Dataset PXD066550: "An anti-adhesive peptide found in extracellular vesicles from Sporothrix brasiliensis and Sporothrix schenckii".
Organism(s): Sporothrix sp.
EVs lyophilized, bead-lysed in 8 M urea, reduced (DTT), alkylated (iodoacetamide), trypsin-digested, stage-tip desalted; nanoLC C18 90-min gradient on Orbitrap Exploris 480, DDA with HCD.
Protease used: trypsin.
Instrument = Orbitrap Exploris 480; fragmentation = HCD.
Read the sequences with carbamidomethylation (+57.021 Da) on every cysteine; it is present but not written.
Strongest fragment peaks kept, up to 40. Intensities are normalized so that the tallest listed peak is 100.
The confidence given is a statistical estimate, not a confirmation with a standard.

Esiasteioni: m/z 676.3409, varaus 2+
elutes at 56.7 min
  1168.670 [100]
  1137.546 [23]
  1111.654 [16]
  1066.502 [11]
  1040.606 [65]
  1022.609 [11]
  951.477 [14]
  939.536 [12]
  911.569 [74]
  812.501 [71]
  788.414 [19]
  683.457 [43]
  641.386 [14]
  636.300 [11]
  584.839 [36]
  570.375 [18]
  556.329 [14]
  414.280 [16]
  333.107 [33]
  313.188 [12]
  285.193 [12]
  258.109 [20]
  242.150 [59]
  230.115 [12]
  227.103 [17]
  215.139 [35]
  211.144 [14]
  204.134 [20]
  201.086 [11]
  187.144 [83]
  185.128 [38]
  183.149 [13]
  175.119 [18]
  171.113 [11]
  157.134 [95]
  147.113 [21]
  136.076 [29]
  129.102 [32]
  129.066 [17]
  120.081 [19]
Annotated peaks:
147.113 y1
788.414 y8
951.477 y9
1066.502 y10
1137.546 y11
215.139 b2
129.102 y1-H2O
187.144 a2
136.076 Y immonium
Best hit: TLADYGLEAEAAK
Confidence in the match: probable, 90%
Modifications: none; Formula: C59H94N14O22; Theoretical neutral mass: 1350.6667 Da; Bond coverage: 5 of 12; Measured neutral mass: 1350.667 Da